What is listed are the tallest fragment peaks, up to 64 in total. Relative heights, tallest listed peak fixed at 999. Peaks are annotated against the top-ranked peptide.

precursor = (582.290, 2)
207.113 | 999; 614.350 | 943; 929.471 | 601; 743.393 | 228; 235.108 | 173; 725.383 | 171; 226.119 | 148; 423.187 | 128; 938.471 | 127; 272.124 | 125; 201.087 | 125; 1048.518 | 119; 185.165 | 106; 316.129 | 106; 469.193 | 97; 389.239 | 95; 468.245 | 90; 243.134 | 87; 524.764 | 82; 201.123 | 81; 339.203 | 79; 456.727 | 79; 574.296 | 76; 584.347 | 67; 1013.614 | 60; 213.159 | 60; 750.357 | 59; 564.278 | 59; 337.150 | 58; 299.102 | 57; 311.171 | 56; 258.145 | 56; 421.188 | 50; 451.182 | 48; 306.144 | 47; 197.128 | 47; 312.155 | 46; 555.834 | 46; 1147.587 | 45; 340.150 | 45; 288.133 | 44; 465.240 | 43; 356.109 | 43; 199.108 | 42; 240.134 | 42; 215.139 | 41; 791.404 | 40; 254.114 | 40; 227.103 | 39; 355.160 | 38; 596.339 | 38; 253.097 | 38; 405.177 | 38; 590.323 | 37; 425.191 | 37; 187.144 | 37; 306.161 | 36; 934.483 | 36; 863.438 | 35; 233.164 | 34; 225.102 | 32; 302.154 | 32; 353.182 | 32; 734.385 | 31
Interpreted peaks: y3 = 389.239; y5 = 614.350; y6 = 743.393; y7 = 929.471; y7++ = 465.240; b2 = 235.108; b3 = 421.188; y2-H2O = 258.145; y5-H2O = 596.339; y6-H2O = 725.383; y7-NH3++ = 456.727; a2 = 207.113; int(EP-CO) = 199.108; int(LE-CO) = 215.139; int(PQ) = 226.119; int(EP) = 227.103; int(LE) = 243.134; int(WE-CO) = 288.133; int(WE) = 316.129; int(EPQ-H2O) = 337.150; int(PQL) = 339.203; int(EPQ) = 355.160; int(EPQL) = 468.245
Peptide candidates:
1) SFWEPQLEK - 99%
Modified residues: none | Formula: C55H78N12O16 | Calculated mass: 1162.5659 Da | Measured neutral mass: 1162.565 Da

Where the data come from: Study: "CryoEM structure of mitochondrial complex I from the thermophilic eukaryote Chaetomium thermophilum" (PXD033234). Origin (species): Thermochaetoides thermophila. Mitochondrial complex I was purified from the thermophilic fungus Chaetomium thermophilum for a cryo-EM structure study. A single proteomic run checks the protein composition of the purified complex. Conditions of this sample: material: purified mitochondrial complex I. Digested with trypsin. The instrument in this experiment was Orbitrap Fusion Lumos; ions were fragmented by HCD.